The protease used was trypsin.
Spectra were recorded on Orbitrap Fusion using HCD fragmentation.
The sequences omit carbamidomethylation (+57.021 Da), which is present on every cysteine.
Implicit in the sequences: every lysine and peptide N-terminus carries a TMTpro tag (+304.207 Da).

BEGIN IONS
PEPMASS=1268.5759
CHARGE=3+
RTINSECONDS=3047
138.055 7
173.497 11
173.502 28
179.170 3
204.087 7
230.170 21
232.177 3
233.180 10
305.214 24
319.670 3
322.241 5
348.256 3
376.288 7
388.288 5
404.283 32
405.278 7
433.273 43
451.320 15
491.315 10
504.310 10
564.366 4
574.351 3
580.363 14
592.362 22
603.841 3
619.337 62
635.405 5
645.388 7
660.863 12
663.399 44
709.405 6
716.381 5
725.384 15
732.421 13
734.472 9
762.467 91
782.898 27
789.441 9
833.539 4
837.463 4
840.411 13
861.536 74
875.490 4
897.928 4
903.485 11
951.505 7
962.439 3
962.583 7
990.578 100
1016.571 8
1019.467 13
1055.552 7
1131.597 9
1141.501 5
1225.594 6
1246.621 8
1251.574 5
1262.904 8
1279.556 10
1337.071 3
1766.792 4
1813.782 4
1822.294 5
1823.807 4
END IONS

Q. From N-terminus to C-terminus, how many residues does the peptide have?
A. 27 residues long.

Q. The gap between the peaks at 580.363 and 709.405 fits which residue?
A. They sit 129.042 apart, and that matches glutamate (E) (residue mass 129.043).

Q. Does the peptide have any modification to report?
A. No modifications to list.

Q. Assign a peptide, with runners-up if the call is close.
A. QADIGNLDDFEEDNEDDDENRVNQEEK
Certainty: confident, 99%

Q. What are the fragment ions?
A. 451.320 -> y1; 580.363 -> y2; 709.405 -> y3; 837.463 -> y4; 951.505 -> y5; 603.841 -> y7++; 660.863 -> y8++; 725.384 -> y9++; 782.898 -> y10++; 840.411 -> y11++; 897.928 -> y12++; 962.439 -> y13++; 1019.467 -> y14++; 1141.501 -> y16++; 1279.556 -> y18++; 1337.071 -> y19++; 433.273 -> b1; 504.310 -> b2; 619.337 -> b3; 732.421 -> b4; 789.441 -> b5; 903.485 -> b6; 1016.571 -> b7; 1131.597 -> b8; 1246.621 -> b9; 1766.792 -> b13; 716.381 -> y9-H2O++; 405.278 -> a1; 875.490 -> a6; 1262.904 -> prec-NH3+++; 305.214 -> tag ion

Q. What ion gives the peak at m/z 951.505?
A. The signal at m/z 951.505 is annotated y5: the last 5 residues (NQEEK), charge 1+.